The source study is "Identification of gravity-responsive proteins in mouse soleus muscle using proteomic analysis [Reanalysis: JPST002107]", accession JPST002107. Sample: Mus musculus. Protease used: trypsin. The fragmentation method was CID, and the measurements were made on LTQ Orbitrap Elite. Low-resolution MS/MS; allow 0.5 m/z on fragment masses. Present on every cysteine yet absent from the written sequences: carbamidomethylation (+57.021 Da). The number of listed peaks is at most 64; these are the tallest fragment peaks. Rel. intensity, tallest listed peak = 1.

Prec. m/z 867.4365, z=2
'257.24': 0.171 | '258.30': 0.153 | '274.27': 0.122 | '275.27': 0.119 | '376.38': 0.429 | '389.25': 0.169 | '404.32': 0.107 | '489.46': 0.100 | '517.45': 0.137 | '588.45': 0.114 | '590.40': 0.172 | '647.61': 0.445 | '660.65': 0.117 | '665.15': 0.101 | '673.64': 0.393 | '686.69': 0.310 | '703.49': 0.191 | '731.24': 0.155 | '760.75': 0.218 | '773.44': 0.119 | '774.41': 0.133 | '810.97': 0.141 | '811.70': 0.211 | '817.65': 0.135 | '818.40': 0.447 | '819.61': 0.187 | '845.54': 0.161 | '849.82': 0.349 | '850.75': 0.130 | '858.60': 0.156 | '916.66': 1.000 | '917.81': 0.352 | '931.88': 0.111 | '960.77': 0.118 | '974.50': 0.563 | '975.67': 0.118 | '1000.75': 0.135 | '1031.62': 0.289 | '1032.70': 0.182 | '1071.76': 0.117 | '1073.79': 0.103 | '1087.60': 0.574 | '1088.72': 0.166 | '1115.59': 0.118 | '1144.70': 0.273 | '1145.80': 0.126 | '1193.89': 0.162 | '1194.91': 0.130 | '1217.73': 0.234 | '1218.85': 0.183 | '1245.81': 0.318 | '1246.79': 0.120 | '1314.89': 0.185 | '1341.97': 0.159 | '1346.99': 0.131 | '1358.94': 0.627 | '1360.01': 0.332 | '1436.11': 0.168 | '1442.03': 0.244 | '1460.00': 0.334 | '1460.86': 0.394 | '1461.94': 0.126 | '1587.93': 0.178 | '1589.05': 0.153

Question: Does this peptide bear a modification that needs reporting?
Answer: None to report.

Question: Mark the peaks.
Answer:
257.24,y2-H2O+ or b2-NH3+
274.27,b2+
376.38,y3+
389.25,b3+
489.46,y4+
517.45,b4+
590.40,y5+
647.61,y6+
673.64,y11++
703.49,b5+
731.24,y12++
760.75,y7+
810.97,y13++
818.40,b6+
858.60,precursor-H2O++
916.66,y8+
917.81,y8+ 13C
974.50,b7+
975.67,b7+ 13C
1031.62,y9+
1032.70,y9+ 13C
1087.60,b8+
1088.72,b8+ 13C
1144.70,b9+
1145.80,b9+ 13C
1217.73,y10+
1218.85,y10+ 13C
1245.81,b10+
1246.79,b10+ 13C
1358.94,b11+
1360.01,b11+ 13C
1460.00,b12+
1460.86,y12+
1461.94,y12+ 13C
1587.93,b13+
1589.05,b13+ 13C

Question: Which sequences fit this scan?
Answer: ICDQWDRLGTLTQK
Confidence in the match: very strong, 99%

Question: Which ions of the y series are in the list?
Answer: y3, y4, y5, y6, y7, y8, y9, y10, y11, y12 and y13.

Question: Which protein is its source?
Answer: Alpha-actinin-2 (Actn2, Q9JI91), residues 486 to 499.